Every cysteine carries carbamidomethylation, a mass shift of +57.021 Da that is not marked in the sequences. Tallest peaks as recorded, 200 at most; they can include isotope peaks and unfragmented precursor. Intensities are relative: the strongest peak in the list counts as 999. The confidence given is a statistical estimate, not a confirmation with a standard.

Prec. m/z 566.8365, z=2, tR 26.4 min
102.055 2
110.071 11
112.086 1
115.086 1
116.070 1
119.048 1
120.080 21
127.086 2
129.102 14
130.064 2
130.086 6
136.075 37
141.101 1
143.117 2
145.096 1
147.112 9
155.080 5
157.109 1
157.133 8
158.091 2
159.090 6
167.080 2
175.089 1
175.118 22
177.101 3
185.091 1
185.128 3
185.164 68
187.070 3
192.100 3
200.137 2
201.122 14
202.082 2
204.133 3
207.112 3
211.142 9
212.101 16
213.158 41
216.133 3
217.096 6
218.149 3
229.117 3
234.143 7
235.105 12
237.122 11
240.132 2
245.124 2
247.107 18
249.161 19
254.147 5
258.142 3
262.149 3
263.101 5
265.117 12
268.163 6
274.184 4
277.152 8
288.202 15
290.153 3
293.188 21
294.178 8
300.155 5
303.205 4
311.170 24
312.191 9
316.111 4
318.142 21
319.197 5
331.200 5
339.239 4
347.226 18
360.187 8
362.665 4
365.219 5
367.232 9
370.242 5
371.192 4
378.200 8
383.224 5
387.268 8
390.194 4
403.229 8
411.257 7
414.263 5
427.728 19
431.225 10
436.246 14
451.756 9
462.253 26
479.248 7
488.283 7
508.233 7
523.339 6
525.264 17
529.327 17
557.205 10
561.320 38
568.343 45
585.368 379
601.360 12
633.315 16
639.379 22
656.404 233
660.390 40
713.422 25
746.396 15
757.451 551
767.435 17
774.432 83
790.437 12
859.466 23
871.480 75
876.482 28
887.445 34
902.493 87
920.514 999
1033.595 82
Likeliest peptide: VLYTAPTLVR
Estimated probability: 0.99
PTMs: none; Chemical formula: C53H89N13O14; Error: -6.0 ppm; Share of listed intensity explained: 71%; Backbone bonds with an ion: 8 of 9; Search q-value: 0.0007; Protein: Acetyl-coenzyme A synthetase (PPAR00522_LOCUS11893, A0A6U0VSC6); Precursor neutral mass: 1131.658 Da; Stretches of unproven order: P6-T7
Ion assignments: y8 = 920.514, y7 = 757.451, y5 = 585.368, y6 = 656.404, y9 = 1033.595, a2 = 185.164, b2 = 213.158, imm(Y) = 136.075, y1 = 175.118, y6-NH3 = 639.379, y5²⁺ = 293.188, internal YT-H2O = 247.107, b7 = 746.396, internal YT = 265.117, internal YT-CO = 237.122, y8-H2O²⁺ = 451.756, internal PTL = 312.191, y3 = 387.268, internal LY = 277.152, internal PTL-H2O = 294.178, internal LYT-H2O = 360.187, internal LYT = 378.200, internal PTLV = 411.257, y3-NH3 = 370.242, internal APTL = 383.224, internal TAPT = 371.192, y2 = 274.184, y1-NH3 = 158.091, y1-H2O = 157.109, imm(R-NH3) = 112.086
Likely also present: FDPNVVDLSK (2+, m/z 567.29): y1 = 147.112, y2 = 234.143, b2 = 263.101, y3 = 347.226, y4 = 462.253, y5 = 561.320, y6 = 660.390, y7 = 774.432, y8 = 871.480

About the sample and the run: Organism(s): Polytomella sp. SAG 198.80. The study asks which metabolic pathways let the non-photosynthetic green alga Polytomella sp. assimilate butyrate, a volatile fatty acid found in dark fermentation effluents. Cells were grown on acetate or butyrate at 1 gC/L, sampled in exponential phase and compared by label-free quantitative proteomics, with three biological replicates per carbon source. Experimental condition: strain: SAG 198.80; material: cells; medium: HAP medium with acetate (1 gC/L); time: exponential growth phase. The digestion used trypsin. Which instrument? Q Exactive HF.